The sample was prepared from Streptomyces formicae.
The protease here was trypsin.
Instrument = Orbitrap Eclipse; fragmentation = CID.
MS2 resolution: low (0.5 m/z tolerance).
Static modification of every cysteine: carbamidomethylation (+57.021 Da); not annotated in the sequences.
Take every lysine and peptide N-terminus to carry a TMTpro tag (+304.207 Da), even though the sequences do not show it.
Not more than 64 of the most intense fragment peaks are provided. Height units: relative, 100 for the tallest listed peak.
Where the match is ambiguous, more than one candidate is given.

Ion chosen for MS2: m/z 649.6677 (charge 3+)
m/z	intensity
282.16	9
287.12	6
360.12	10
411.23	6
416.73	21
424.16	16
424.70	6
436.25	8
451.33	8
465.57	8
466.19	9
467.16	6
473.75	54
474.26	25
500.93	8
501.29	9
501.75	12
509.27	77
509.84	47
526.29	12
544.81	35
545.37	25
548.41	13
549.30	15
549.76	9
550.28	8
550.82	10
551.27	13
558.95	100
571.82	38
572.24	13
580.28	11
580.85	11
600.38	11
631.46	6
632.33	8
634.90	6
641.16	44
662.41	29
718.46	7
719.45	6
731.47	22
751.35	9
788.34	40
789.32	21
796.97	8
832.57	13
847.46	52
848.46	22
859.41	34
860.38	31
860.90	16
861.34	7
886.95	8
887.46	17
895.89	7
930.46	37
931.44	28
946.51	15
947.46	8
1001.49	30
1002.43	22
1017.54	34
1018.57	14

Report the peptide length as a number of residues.
15 residues in total.

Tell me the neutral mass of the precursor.
Subtract 1.00728 from the m/z and multiply the result by 3: 1945.981 Da.

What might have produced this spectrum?
1. DEIGQVAAAFDDVHR | 0.99

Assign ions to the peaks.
[(411.23, "y3"), (526.29, "y4"), (641.16, "y5"), (788.34, "y6"), (859.41, "y7"), (287.12, "y7³⁺"), (930.46, "y8"), (466.19, "y8²⁺"), (1001.49, "y9"), (501.29, "y9²⁺"), (551.27, "y10²⁺"), (549.30, "b2"), (662.41, "b3"), (847.46, "b5"), (946.51, "b6"), (1017.54, "b7"), (509.27, "b7²⁺"), (544.81, "b8²⁺"), (580.28, "b9²⁺"), (886.95, "b14²⁺"), (789.32, "y6 M+1"), (848.46, "b5 M+1"), (947.46, "b6 M+1"), (1002.43, "y9 M+1"), (1018.57, "b7 M+1")]